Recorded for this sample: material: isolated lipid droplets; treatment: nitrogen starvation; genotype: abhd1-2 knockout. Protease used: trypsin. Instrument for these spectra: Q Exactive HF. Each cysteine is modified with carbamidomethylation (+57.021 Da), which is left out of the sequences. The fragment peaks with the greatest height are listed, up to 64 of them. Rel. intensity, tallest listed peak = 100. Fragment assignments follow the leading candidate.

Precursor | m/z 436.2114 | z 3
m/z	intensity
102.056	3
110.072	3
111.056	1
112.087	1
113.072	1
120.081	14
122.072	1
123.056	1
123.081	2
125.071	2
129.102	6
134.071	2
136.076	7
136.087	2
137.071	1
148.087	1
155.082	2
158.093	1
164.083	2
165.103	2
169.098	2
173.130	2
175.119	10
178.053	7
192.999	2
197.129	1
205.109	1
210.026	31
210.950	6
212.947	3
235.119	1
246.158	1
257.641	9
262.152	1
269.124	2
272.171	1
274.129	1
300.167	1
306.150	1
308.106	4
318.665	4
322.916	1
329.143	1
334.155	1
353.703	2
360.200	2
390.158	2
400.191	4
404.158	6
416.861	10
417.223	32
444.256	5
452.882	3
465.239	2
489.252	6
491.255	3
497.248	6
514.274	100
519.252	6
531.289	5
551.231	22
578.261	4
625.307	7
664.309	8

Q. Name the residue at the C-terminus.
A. Arginine, R.

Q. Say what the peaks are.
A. 102.056 [imm(E)] | 112.087 [imm(R-17)] | 120.081 [imm(F)] | 155.082 [int(PG)] | 158.093 [y(1)-17] | 175.119 [y(1)] | 246.158 [y(2)] | 257.641 [y(5)(2+)] | 269.124 [int(PGN)] | 308.106 [b(2)] | 360.200 [y(3)] | 400.191 [y(4)-17] | 404.158 [int(CKD)] | 417.223 [y(4)] | 491.255 [y(9)-18(2+)] | 497.248 [y(5)-17] | 514.274 [y(5)] | 551.231 [b(4)] | 625.307 [y(6)-18] | 664.309 [b(5)]

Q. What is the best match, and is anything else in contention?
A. FCKDIEPGNAR
Match confidence: high

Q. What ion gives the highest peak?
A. It is y(5) at m/z 514.274: the last 5 residues (PGNAR), charge 1+.

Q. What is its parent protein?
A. Golgi apparatus protein 1 (CHLRE_12g512000v5, A0A2K3D2H8), residues 454 to 464.

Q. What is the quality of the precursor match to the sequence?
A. Calculated m/z: 436.2118; error: -0.9 ppm.

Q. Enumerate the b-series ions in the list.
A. b2, b4 and b5.